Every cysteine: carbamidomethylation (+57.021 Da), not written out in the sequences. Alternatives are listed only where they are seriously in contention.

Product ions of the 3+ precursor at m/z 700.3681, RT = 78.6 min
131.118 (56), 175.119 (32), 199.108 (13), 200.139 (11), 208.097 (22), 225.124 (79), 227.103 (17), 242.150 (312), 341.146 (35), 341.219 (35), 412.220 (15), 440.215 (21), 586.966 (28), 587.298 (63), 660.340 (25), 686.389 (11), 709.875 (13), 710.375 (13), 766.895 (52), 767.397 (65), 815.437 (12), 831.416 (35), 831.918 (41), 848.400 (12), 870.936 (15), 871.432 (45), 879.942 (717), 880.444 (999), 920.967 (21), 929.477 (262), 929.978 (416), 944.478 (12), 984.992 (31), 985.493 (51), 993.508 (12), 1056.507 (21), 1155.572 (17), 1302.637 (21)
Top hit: LQVPENVFVEEENQLRR, very strong, 99%
Chemical formula: C91H147N27O30; Monoisotopic mass: 2098.0807 Da; Precursor error: +0.8 ppm; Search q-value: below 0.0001; Protein match: PsbP domain-containing protein 1 (KIW84_030677, A0A9D5AUA0); Position in protein: 222-238; Organism: Pisum sativum; Precursor neutral mass: 2098.082 Da
Matched peaks: 175.12 is y1, 199.11 is int(PE-CO), 225.12 is b2-NH3, 227.10 is int(PE), 242.15 is b2, 341.15 is int(PEN), 341.22 is b3, 440.22 is int(VPEN), 586.97 is y14+++, 660.34 is y10++, 709.88 is y11++, 710.38 is y11++ M+1, 766.90 is y12++, 767.40 is y12++ M+1, 831.42 is y13++, 831.92 is y13++ M+1, 870.94 is y14-H2O++, 871.43 is y14-NH3++, 879.94 is y14++, 880.44 is y14++ M+1, 920.97 is y15-NH3++, 929.48 is y15++, 929.98 is y15++ M+1, 984.99 is y16-NH3++, 985.49 is y16-NH3++ M+1, 993.51 is y16++, 1056.51 is y8-NH3, 1155.57 is y9-NH3, 1302.64 is y10-NH3

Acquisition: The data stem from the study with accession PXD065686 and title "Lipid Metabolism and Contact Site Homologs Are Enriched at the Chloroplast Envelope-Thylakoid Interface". The sample analysed here came from Lathyrus oleraceus. Sample details: material: chloroplast membrane fraction; extract: sucrose gradient membrane fraction, in-gel tryptic digest. Proteins were subjected to digestion with trypsin. Tandem mass spectra were obtained on Orbitrap Eclipse.